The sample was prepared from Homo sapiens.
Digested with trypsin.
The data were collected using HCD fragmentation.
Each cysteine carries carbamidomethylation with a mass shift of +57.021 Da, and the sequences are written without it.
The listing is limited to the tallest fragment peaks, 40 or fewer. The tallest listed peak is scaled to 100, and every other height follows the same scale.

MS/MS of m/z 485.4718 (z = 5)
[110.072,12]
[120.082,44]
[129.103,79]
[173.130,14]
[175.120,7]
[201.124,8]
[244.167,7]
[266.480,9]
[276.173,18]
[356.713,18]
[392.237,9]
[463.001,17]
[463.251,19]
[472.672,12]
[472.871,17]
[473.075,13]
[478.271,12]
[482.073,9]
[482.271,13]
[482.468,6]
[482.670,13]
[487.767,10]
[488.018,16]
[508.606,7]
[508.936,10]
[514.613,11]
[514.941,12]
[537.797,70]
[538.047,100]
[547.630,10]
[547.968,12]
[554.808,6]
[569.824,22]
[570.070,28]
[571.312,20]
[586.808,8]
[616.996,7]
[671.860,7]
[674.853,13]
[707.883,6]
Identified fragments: [(110.072, "imm. H"), (120.082, "imm. F"), (175.120, "y1"), (266.480, "y5 3+"), (276.173, "b2"), (356.713, "b6 2+"), (392.237, "b7 2+"), (472.672, "precursor-CH4SO 5+"), (472.871, "precursor-CH4SO 5+ M+1"), (473.075, "precursor-CH4SO 5+ M+2"), (514.613, "y12 3+"), (547.630, "y13 3+"), (547.968, "y13 3+ M+1"), (554.808, "y8-CH4SO 2+"), (569.824, "b11 2+"), (571.312, "y14 3+"), (586.808, "y8 2+"), (616.996, "y15 3+"), (671.860, "y10 2+")]
Putative peptide: FKSIVHAVQAGIFVERM(+15.99)YRR
Match confidence: 99%
Modifications: oxidation on M17; Molecular formula: C110H175N33O27S; Error: +7.0 ppm; Backbone bonds with an ion: 10 of 19; Protein: Dual specificity calcium/calmodulin-dependent 3',5'-cyclic nucleotide phosphodiesterase 1C (PDE1C, Q14123); Organism: Homo sapiens; Residues the ladder does not order: F1-K2, S3-V5, Q9-A10, F13-E15, R16-R19